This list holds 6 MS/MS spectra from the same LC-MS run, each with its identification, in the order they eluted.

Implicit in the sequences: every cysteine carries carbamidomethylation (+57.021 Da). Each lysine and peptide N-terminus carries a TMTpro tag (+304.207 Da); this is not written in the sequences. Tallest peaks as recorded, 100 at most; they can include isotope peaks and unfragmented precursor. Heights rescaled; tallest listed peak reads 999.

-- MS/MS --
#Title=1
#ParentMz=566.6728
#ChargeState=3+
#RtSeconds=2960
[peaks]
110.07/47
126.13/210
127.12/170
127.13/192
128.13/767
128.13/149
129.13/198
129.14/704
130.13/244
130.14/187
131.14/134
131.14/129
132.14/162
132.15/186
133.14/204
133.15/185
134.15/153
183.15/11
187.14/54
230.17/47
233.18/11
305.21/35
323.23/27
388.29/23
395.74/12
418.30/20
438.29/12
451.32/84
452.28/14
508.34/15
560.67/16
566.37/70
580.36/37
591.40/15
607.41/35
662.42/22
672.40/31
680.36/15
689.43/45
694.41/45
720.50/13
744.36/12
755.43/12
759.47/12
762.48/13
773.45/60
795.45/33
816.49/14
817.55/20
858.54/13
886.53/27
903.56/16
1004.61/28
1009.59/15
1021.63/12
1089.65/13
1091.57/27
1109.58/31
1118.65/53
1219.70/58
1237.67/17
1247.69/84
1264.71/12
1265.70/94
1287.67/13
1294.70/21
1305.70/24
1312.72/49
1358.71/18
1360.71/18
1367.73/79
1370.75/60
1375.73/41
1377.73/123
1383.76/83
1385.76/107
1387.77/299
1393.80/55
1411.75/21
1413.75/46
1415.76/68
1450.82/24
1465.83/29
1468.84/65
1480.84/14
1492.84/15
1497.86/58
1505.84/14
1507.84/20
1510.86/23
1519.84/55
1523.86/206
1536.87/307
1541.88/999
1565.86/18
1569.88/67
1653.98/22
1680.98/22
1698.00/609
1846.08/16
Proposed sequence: LRDTLTNEK
Reliability: 0.90
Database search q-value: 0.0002; Species: Rattus norvegicus; Order not fixed by the main ion series: R2-D3
Peak annotations:
- 128.13: tag reporter
- 129.14: tag reporter
- 1698.00: prec
- 130.13: tag reporter
- 126.13: tag reporter
- 133.14: tag reporter
- 129.13: tag reporter
- 127.13: tag reporter
- 130.14: tag reporter
- 132.15: tag reporter
- 133.15: tag reporter
- 127.12: tag reporter
- 132.14: tag reporter
- 134.15: tag reporter
- 128.13: tag reporter
- 131.14: tag reporter
- 131.14: tag reporter
- 451.32: y1
- 1247.69: b8
- 773.45: b4-NH3
- 1219.70: a8
- 1118.65: b7
- 694.41: y3
- 689.43: b3
- 580.36: y2
- 305.21: tag ion
- 795.45: y4
- 672.40: b3-NH3
- 1004.61: b6
- 886.53: b5-NH3
- 418.30: b1
- 560.67: prec-H2O(3+)
- 903.56: b5
- 1009.59: y6
- 452.28: b5(2+)
- 395.74: b4(2+)
Looks chimeric with: YEM[+15.9949]HPLGVK [z=3] - y3 607.41, y4 720.50, b3 744.36, y5 817.55

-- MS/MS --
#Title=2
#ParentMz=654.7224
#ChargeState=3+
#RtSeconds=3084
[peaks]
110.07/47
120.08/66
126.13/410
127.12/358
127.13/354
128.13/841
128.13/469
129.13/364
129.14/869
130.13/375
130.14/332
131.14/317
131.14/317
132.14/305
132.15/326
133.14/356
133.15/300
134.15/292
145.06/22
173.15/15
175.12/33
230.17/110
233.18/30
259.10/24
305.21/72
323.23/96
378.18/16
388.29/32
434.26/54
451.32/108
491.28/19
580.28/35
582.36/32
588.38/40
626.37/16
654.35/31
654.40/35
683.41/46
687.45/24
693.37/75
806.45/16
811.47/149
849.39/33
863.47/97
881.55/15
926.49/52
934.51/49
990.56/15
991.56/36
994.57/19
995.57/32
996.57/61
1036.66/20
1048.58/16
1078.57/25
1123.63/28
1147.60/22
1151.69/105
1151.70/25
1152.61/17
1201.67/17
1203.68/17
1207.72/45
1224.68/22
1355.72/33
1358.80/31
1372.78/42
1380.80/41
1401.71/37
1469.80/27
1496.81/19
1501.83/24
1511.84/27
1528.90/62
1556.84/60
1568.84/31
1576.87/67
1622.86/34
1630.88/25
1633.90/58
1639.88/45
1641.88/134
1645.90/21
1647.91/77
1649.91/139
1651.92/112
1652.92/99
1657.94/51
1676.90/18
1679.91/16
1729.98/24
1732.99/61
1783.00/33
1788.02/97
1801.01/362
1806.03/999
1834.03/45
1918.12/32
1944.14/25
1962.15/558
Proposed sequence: EGIKDGATMK
Reliability: 0.90
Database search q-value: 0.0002; Species: Rattus norvegicus; Order not fixed by the main ion series: G6-A7
Peak annotations:
- 129.14: tag reporter
- 128.13: tag reporter
- 1962.15: prec
- 128.13: tag reporter
- 126.13: tag reporter
- 130.13: tag reporter
- 129.13: tag reporter
- 127.12: tag reporter
- 133.14: tag reporter
- 127.13: tag reporter
- 130.14: tag reporter
- 132.15: tag reporter
- 131.14: tag reporter
- 131.14: tag reporter
- 132.14: tag reporter
- 133.15: tag reporter
- 134.15: tag reporter
- 811.47: y5
- 451.32: y1
- 1151.69: b5
- 305.21: tag ion
- 1528.90: y9
- 434.26: b1
- 926.49: y6
- 683.41: y3
- 1380.80: b8
- 582.36: y2
- 1358.80: y7
- 1511.84: b9
- 1036.66: b4
- 491.28: b2

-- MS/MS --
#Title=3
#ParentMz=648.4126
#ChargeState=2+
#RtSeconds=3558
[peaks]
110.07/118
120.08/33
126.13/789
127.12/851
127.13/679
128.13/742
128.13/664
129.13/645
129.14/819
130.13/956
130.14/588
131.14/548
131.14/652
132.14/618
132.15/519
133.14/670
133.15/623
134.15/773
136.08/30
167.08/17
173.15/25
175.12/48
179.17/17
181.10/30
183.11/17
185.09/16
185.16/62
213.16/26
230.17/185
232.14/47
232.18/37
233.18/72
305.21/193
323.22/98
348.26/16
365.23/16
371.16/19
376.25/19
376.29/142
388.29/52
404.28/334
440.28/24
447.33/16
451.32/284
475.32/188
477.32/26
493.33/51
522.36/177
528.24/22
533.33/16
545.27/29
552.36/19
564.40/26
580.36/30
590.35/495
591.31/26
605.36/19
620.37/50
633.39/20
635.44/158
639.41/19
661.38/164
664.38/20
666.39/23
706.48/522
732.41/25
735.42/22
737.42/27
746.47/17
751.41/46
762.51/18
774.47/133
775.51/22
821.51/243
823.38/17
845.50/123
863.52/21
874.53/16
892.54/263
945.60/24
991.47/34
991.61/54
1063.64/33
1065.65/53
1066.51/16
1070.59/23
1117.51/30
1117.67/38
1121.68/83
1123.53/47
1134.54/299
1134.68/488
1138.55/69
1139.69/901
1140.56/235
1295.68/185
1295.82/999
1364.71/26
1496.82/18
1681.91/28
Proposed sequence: VADALAK
Reliability: 0.99
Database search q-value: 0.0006; Order not fixed by the main ion series: none
Peak annotations:
- 1295.82: prec
- 130.13: tag reporter
- 127.12: tag reporter
- 129.14: tag reporter
- 126.13: tag reporter
- 134.15: tag reporter
- 128.13: tag reporter
- 127.13: tag reporter
- 133.14: tag reporter
- 128.13: tag reporter
- 131.14: tag reporter
- 129.13: tag reporter
- 133.15: tag reporter
- 132.14: tag reporter
- 130.14: tag reporter
- 131.14: tag reporter
- 706.48: y4
- 132.15: tag reporter
- 590.35: b3
- 404.28: b1
- 451.32: y1
- 892.54: y6
- 821.51: y5
- 305.21: tag ion
- 475.32: b2
- 522.36: y2
- 661.38: b4
- 635.44: y3
- 376.29: a1
- 774.47: b5
- 845.50: b6
- 633.39: a4
- 639.41: prec-H2O(2+)
- 746.47: a5
- 874.53: y6-H2O
- 447.33: a2

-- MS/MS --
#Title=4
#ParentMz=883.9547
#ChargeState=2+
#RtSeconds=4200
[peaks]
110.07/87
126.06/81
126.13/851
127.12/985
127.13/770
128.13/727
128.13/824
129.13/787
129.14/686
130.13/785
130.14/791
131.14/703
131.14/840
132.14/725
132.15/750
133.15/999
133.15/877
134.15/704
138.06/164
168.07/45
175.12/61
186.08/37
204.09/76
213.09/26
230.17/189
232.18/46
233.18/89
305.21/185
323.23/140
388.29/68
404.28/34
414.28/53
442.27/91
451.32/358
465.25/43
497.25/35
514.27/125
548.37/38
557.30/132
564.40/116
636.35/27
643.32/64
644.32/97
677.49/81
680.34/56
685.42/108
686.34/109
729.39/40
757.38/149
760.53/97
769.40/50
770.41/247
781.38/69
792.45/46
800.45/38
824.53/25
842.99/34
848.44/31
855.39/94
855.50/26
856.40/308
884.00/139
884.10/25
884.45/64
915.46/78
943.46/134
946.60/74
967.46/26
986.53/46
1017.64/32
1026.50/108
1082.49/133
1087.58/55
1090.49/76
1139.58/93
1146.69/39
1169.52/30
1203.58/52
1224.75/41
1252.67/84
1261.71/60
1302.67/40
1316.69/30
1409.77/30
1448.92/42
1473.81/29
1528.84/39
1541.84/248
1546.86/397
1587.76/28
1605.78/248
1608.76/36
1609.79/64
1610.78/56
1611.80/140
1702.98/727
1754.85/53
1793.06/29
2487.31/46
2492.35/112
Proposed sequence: CSQTWDSFK
Reliability: 0.90
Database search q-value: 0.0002; Species: Rattus norvegicus; Order not fixed by the main ion series: S2-Q3
Peak annotations:
- 133.15: tag reporter
- 127.12: tag reporter
- 133.15: tag reporter
- 126.13: tag reporter
- 131.14: tag reporter
- 128.13: tag reporter
- 130.14: tag reporter
- 129.13: tag reporter
- 130.13: tag reporter
- 127.13: tag reporter
- 132.15: tag reporter
- 128.13: tag reporter
- 132.14: tag reporter
- 134.15: tag reporter
- 131.14: tag reporter
- 129.14: tag reporter
- 451.32: y1
- 305.21: tag ion
- 1082.49: b6
- 685.42: y3
- 781.38: b4
- 680.34: b3
- 1087.58: y6
- 986.53: y5
- 465.25: b1
- 1302.67: y8
- 800.45: y4
- 1169.52: b7
- 967.46: b5

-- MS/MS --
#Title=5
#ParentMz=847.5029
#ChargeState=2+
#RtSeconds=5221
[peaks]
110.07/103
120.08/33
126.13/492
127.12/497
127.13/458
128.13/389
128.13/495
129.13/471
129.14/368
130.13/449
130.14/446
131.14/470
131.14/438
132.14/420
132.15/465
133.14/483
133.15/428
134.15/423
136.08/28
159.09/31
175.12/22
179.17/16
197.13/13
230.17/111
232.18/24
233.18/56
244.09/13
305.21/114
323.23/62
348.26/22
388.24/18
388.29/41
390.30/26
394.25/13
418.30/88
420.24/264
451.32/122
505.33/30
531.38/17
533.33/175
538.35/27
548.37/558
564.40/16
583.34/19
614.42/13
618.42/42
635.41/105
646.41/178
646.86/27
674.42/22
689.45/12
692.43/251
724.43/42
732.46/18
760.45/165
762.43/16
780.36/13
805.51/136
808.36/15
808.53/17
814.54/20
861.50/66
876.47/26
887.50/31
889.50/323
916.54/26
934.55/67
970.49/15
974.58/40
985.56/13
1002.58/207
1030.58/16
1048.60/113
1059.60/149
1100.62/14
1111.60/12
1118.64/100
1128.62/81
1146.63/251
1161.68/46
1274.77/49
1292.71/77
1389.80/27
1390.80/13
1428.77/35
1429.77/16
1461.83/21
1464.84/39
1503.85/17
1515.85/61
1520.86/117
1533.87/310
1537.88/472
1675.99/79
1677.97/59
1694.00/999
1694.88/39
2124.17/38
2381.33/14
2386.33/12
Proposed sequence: DLLNELGSPK
Reliability: 0.99
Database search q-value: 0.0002; Order not fixed by the main ion series: none
Peak annotations:
- 1694.00: prec
- 548.37: y2
- 127.12: tag reporter
- 128.13: tag reporter
- 126.13: tag reporter
- 133.14: tag reporter
- 129.13: tag reporter
- 131.14: tag reporter
- 132.15: tag reporter
- 127.13: tag reporter
- 130.13: tag reporter
- 130.14: tag reporter
- 131.14: tag reporter
- 133.15: tag reporter
- 134.15: tag reporter
- 132.14: tag reporter
- 128.13: tag reporter
- 129.14: tag reporter
- 889.50: b5
- 420.24: b1
- 1146.63: b8
- 692.43: y4
- 1002.58: b6
- 646.41: b3
- 533.33: b2
- 760.45: b4
- 1059.60: b7
- 805.51: y5
- 451.32: y1
- 305.21: tag ion
- 1048.60: y7
- 635.41: y3
- 1118.64: a8
- 1128.62: b8-H2O
- 934.55: y6
- 861.50: a5
- 1274.77: y9
- 1161.68: y8
- 618.42: a3
- 974.58: a6
- 505.33: a2
- 916.54: y6-H2O
- 674.42: y4-H2O
- 732.46: a4
- 1030.58: y7-H2O
- 985.56: b6-NH3
- 244.09: NE internal
- 394.25: y5-H2O(2+)

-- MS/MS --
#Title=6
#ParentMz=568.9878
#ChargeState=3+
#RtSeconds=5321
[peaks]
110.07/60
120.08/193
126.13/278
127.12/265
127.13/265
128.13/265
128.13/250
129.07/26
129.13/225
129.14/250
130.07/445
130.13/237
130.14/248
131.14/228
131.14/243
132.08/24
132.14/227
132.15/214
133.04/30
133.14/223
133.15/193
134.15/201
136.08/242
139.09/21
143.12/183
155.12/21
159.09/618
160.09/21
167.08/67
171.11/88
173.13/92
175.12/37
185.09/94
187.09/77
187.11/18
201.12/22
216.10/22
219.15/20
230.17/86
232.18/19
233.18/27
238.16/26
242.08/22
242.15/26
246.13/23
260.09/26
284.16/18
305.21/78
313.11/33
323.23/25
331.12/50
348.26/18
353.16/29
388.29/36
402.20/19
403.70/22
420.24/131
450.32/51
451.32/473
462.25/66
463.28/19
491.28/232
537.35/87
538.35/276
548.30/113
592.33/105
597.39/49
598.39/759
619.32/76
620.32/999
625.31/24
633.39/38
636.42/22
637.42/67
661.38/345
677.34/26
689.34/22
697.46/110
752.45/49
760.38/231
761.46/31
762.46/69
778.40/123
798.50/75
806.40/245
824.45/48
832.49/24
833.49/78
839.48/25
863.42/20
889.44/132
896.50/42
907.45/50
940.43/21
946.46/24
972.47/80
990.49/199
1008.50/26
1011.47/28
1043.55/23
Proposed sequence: DAEWTTVFK
Reliability: 0.99
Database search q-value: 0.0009; Order not fixed by the main ion series: none
Peak annotations:
- 620.32: b3
- 598.39: y2
- 159.09: imm W
- 451.32: y1
- 126.13: tag reporter
- 127.13: tag reporter
- 128.13: tag reporter
- 127.12: tag reporter
- 128.13: tag reporter
- 129.14: tag reporter
- 130.14: tag reporter
- 806.40: b4
- 131.14: tag reporter
- 130.13: tag reporter
- 491.28: b2
- 131.14: tag reporter
- 132.14: tag reporter
- 129.13: tag reporter
- 133.14: tag reporter
- 132.15: tag reporter
- 134.15: tag reporter
- 990.49: b6-H2O
- 133.15: tag reporter
- 120.08: imm F
- 889.44: b5-H2O
- 420.24: b1
- 778.40: a4
- 697.46: y3
- 592.33: a3
- 173.13: TV-CO internal
- 305.21: tag ion
- 798.50: y4
- 907.45: b5
- 1008.50: b6
- 201.12: TV internal
- 160.09: imm W M+1
- 463.28: a2

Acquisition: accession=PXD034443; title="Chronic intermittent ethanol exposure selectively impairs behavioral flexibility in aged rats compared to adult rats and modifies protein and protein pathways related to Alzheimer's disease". The material is from Rattus norvegicus. The sample: material: hippocampus; time: young adult (8 weeks old at start); tmt mix: ethanol gavage and water gavage rats; fraction: 5. The protease used was trypsin. The mass spectrometer used for acquisition was Q Exactive HF.